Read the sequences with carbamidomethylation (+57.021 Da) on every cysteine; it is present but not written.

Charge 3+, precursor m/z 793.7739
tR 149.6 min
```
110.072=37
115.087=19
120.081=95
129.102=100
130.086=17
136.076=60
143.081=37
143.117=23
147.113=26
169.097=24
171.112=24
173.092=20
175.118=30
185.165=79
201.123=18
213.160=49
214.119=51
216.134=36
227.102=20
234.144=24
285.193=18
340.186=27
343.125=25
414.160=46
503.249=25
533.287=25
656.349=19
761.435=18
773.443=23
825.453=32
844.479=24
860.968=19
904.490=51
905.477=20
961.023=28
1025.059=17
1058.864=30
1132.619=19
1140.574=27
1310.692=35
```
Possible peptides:
#1 IVAPELYIAVGIS(+27.99)GAIQHLAGMK - 35%
Precursor neutral mass: 2378.300 Da
Fragment matches:
y1	147.11
y6	656.35
y11	1140.57
y13	1310.69
b2	213.16
y1-H2O	129.10
y1-NH3	130.09
a2	185.17
int(PEL)	340.19
int(PELY)	503.25
immonium H	110.07
immonium Y	136.08

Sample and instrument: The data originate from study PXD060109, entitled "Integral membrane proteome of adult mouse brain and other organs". Sample from Mus musculus. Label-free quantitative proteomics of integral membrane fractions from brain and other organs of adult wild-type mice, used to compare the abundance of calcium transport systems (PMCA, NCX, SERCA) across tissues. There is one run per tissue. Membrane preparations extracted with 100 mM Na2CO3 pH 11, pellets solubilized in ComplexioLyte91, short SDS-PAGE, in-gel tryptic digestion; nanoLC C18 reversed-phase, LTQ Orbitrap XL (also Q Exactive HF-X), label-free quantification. Conditions of this sample: genotype: wild type; material: heart; extract: integral membrane fraction (carbonate-extracted); time: adult. Digest: trypsin.